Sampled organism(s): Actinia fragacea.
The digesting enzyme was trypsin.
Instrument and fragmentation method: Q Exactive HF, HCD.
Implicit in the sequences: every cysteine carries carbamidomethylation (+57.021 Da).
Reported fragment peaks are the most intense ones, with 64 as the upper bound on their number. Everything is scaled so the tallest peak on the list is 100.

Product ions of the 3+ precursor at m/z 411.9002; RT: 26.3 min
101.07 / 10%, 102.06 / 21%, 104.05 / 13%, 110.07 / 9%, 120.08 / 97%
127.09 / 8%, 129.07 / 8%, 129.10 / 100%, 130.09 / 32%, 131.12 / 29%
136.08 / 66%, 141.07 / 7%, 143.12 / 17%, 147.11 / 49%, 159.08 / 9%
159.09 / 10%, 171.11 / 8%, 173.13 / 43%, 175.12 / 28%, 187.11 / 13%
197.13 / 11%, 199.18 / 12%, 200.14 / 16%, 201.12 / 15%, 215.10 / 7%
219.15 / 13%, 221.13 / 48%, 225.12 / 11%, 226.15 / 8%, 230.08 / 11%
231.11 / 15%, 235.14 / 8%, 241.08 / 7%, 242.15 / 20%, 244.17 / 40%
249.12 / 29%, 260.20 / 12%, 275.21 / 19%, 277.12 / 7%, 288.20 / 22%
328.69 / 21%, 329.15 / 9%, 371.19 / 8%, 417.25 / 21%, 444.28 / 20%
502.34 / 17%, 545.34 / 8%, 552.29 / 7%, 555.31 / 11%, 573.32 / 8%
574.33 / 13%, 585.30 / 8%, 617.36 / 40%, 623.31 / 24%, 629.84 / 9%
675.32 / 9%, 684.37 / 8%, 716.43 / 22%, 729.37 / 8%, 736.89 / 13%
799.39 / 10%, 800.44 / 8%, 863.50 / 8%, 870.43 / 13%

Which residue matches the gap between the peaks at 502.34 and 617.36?
A gap of 115.02 fits aspartate (D), residue mass 115.03.

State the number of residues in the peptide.
10 residues in total.

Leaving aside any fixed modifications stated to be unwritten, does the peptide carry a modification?
Negative.

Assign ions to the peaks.
129.10: y1-18
120.08: immonium F
147.11: y1
617.36: y5
130.09: y1-17
716.43: y6
102.06: immonium E
242.15: b2
275.21: y2
502.34: y4
225.12: b2-17
101.07: immonium Q
329.15: internal VDN
371.19: b3
863.50: y7
552.29: y9-17^2

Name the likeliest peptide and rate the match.
LQEFVDNIKK, probability 99%

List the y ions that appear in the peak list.
y1, y2, y4, y5, y6 and y7.

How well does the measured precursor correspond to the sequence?
Referenced to the computed m/z of 411.8994, the error is +1.8 ppm.

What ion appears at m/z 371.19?
For m/z 371.19, the assignment is b3: the first 3 residues (LQE), charge 1+.